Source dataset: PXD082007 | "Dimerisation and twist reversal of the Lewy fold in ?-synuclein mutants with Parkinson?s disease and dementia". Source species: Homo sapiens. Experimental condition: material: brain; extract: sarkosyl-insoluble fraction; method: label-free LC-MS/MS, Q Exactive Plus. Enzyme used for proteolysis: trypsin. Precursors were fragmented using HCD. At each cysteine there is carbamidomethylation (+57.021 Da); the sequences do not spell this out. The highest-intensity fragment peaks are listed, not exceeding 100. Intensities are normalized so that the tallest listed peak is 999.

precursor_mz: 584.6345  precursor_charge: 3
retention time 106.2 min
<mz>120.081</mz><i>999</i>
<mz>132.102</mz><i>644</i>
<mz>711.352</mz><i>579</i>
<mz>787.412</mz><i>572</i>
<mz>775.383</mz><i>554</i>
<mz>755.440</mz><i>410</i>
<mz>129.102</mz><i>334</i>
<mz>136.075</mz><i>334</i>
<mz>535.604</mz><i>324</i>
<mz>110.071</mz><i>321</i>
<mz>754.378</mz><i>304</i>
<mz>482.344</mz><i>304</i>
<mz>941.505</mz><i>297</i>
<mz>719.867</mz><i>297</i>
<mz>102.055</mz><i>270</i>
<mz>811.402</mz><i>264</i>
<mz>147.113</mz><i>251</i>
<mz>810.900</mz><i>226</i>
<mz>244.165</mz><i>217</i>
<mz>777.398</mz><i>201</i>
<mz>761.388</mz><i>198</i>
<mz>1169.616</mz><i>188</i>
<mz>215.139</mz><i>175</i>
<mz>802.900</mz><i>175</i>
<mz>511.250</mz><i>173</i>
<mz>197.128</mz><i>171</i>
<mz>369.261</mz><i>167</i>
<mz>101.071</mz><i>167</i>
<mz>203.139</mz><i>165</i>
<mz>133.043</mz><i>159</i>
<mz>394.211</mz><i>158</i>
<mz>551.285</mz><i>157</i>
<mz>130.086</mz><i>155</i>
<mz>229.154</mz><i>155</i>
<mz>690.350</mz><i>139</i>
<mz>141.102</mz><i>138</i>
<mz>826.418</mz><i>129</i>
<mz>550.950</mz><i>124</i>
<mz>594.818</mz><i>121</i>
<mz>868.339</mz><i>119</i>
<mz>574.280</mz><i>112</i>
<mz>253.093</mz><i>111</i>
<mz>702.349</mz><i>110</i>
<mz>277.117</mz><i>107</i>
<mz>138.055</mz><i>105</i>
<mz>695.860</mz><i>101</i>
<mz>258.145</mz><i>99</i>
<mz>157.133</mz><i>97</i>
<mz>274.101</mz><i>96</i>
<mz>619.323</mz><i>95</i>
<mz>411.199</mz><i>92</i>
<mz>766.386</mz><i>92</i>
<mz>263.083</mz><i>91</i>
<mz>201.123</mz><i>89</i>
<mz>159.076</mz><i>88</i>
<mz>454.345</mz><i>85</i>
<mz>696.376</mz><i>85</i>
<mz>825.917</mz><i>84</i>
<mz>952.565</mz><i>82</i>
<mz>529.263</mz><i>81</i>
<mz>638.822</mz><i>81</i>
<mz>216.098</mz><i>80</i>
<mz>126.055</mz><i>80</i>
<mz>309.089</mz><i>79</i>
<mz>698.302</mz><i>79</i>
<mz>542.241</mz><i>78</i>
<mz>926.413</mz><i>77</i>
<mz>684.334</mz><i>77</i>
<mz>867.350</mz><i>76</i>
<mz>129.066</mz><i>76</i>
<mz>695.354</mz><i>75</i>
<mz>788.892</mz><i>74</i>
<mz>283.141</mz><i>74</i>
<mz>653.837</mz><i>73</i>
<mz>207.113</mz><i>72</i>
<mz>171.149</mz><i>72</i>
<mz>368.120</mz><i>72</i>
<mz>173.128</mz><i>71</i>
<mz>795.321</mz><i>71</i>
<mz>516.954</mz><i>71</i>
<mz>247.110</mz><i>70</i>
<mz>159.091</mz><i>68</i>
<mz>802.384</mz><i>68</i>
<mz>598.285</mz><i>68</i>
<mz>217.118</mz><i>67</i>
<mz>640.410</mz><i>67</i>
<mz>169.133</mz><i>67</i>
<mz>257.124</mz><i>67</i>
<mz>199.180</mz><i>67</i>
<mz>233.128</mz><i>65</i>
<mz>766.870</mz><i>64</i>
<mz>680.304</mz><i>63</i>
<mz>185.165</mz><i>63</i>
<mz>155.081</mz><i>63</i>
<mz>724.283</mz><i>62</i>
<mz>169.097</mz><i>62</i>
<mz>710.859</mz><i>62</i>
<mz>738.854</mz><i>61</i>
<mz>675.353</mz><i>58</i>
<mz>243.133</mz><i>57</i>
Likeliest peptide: RIVITGDADIDHDQAL
Reliability: 0.99
Lower-ranked matches: none found
Bond coverage: 12 of 15
Protein: Band 4.1-like protein 3 (EPB41L3, Q9Y2J2)
Peptide ends: one end was not made by the enzyme
Order taken from the database: R1-V3, T5-G6
Peak labels:
| m/z | ion |
|---|---|
| 132.102 | y1 |
| 203.139 | y2 |
| 698.302 | y6 |
| 926.413 | y8 |
| 369.261 | b3 |
| 482.344 | b4 |
| 640.410 | b6 |
| 755.440 | b7 |
| 941.505 | b9 |
| 1169.616 | b11 |
| 653.837 | b12++ |
| 711.352 | b13++ |
| 775.383 | b14++ |
| 810.900 | b15++ |
| 283.141 | y5-H2O++ |
| 680.304 | y6-H2O |
| 702.349 | b13-H2O++ |
| 766.870 | b14-NH3++ |
| 802.384 | b15-NH3++ |
| 274.101 | internal TGD |
| 368.120 | internal DHD |
| 101.071 | Q immonium |
| 110.071 | H immonium |
| 811.402 | b15++ 13C |